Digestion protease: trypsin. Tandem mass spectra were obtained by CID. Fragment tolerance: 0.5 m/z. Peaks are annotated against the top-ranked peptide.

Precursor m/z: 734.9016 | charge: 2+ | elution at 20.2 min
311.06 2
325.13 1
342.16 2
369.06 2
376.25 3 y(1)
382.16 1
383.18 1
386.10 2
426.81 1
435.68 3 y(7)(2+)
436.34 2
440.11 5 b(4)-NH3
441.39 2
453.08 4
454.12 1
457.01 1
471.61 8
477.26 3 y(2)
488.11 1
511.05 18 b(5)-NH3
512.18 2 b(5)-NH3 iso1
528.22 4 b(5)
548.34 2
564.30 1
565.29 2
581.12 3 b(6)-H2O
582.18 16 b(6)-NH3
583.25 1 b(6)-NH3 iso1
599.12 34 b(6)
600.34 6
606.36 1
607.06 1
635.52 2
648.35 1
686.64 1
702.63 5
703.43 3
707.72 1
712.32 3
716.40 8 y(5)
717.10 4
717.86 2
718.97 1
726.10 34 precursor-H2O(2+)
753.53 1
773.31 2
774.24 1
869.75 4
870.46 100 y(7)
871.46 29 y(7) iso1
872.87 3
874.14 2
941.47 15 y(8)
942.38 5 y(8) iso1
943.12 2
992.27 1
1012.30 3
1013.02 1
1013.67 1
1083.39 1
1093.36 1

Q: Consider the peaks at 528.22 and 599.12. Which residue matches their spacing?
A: The two peaks differ by 70.90; this matches alanine (A), residue mass 71.04.

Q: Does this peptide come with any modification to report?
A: Yes. Reportable: a TMT 6/10/11-plex tag on K13.

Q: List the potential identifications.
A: QEQAAAPGPAATK[+229.1629]
Probability: 99%
Other possibilities: nothing close

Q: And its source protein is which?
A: Cell cycle exit and neuronal differentiation protein 1 (Cend1, Q9JKC6, Mus musculus), residues 49 to 61.